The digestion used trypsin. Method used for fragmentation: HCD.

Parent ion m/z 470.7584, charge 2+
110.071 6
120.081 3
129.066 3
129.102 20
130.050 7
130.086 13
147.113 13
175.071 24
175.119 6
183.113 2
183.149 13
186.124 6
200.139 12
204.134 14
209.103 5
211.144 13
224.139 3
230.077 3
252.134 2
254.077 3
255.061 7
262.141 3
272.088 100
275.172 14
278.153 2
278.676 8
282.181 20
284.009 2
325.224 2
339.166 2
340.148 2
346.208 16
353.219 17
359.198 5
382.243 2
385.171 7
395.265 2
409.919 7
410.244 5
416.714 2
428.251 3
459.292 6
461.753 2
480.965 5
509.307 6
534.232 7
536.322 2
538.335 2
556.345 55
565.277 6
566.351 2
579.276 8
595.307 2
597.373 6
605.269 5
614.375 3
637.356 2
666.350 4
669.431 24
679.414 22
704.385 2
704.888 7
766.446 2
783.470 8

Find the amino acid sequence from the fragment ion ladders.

The precursor ion (m/z 470.7584, charge 2+) has a neutral mass of 939.502 Da.

Here is the y series, read from the C-terminus and starting from water plus a proton (19.018):
y1 147.113: +128.095 = K
y2 204.134: +57.021 = G
y3 275.172: +71.038 = A
y4 346.208: +71.036 = A
y5 459.292: +113.084 = L/I
y6 556.345: +97.053 = P
y7 669.431: +113.086 = L/I
y8 783.470: +114.039 = N
What is left from the last y ion to MH+: 157.04 = D with the terminal +42.01

b ladder from the N-terminus, baseline proton = 1.007:
b 272.088: +271.081 = an unresolved gap
b 385.171: +113.083 = L/I
b 595.307: +210.136 = a gap that fits L/I + P (order open)
b 666.350: +71.043 = A
Interval from the last b ion to the full peptide (MH+ less H2O): 256.15 = a gap that fits K + Q (order open)

So the match is [Acetyl]-DNIPLAAGK, and its mass works out to 939.503 Da. Note that the steps do not separate L from I.

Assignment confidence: 99%
Annotated peaks:
- y1, 147.113
- y2, 204.134
- y3, 275.172
- y4, 346.208
- y5, 459.292
- y6, 556.345
- y6^2, 278.676
- y7, 669.431
- y8, 783.470
- b2, 272.088
- b3, 385.171
- b5, 595.307
- b6, 666.350
- y1-18, 129.102
- y1-17, 130.086
- y2-18, 186.124
- y8-17, 766.446
- b2-18, 254.077
- b2-17, 255.061
- a1, 130.050
- precursor-18^2, 461.753
- int(AG), 129.066
- int(IP-28), 183.149
- int(IP), 211.144
- int(PLA), 282.181
- int(PLAA), 353.219
- int(IPLA), 395.265